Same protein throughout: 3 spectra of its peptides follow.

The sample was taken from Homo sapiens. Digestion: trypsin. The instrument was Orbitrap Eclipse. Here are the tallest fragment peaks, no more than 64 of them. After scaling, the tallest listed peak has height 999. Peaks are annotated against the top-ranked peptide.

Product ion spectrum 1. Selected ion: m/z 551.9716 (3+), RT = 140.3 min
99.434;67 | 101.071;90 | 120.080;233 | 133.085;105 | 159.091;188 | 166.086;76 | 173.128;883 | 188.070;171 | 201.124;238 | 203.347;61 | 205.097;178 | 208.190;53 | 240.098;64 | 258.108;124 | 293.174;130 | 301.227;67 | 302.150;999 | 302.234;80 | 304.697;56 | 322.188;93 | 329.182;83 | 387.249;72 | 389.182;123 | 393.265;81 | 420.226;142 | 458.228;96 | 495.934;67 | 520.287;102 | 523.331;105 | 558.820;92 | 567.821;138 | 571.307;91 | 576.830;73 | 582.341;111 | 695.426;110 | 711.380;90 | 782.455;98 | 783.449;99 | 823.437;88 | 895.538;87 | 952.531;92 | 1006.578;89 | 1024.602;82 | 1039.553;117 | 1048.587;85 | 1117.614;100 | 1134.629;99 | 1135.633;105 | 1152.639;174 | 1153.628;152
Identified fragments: 205.097 -> y1 +W, 302.150 -> y2 +P, 389.182 -> y3 +S, 823.437 -> y7, 201.124 -> b2 +SL, 329.182 -> b3 +Q, 458.228 -> b4 +E, 571.307 -> b5 +L, 1039.553 -> b9, 520.287 -> b9^2, 1152.639 -> b10 +I, 576.830 -> b10^2, 1134.629 -> b10-18, 567.821 -> b10-18^2, 173.128 -> a2, 240.098 -> QE-18 internal, 258.108 -> QE internal, 322.188 -> LAH internal, 101.071 -> imm Q, 120.080 -> imm F, 159.091 -> imm W, 1135.633 -> b10-18 13C
Interpretation: SLQELFLAHILSPW
Certainty: high, 99%

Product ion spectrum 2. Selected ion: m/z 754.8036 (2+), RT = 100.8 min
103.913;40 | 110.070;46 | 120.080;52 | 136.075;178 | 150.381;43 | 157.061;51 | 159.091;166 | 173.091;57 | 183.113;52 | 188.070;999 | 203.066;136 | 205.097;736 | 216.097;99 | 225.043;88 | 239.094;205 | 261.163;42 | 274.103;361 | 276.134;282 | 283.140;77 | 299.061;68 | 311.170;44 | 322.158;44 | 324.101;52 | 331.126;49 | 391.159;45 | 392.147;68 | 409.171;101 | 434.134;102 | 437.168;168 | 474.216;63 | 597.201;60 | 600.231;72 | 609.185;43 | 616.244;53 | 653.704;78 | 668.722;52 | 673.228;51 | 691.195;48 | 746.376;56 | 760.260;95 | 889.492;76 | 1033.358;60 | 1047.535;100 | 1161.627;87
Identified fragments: 205.097 -> y1 +W, 276.134 -> y2 +A, 203.066 -> b2 +SD, 274.103 -> b3 +A, 437.168 -> b4 +Y, 600.231 -> b5 +Y, 760.260 -> b6 +C(+57.02), 1033.358 -> b9 +TGD, 409.171 -> a4, 173.091 -> TA internal, 324.101 -> YC(+57.02) internal, 434.134 -> C(+57.02)TGD internal, 136.075 -> imm Y, 159.091 -> imm W
Interpretation: SDAYYC(+57.02)TGDVTAW
Certainty: high, 99%

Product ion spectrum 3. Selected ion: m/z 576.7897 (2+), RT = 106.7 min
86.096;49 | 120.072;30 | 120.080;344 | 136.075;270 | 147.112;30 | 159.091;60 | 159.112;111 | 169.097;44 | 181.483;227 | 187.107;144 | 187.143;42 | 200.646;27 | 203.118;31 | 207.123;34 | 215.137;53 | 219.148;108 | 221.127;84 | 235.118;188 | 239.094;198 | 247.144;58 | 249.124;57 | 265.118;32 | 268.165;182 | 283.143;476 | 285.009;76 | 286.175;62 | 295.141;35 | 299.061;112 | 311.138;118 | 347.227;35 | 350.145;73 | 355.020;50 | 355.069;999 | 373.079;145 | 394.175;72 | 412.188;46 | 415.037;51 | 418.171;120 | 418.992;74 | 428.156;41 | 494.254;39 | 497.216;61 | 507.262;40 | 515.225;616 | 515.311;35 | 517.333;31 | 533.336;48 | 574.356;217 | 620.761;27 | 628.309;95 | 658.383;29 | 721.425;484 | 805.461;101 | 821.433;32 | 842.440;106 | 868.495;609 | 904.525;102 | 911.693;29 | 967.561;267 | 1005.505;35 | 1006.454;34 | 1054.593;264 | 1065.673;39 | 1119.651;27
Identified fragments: 418.171 -> y3 +HDF, 515.225 -> y4 +P, 628.309 -> y5 +I, 842.440 -> y7 +TL, 1005.505 -> y8 +Y, 311.138 -> b2 +FY, 412.188 -> b3 +T, 494.254 -> b8^2, 497.216 -> y4-18, 394.175 -> b3-18, 507.262 -> b4-18, 283.143 -> a2, 350.145 -> PHD internal, 86.096 -> imm L/I, 120.080 -> imm F, 136.075 -> imm Y
Interpretation: FYTLIPHDF
Certainty: high, 99%

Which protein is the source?
Poly [ADP-ribose] polymerase 1 (PARP1, P09874).

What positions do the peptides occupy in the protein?
SDAYYCTGDVTAW (306-318), SLQELFLAHILSPW (468-481), FYTLIPHDF (736-744).

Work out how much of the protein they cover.
The peptides cover 36 of the 1014 residues, i.e. 4%.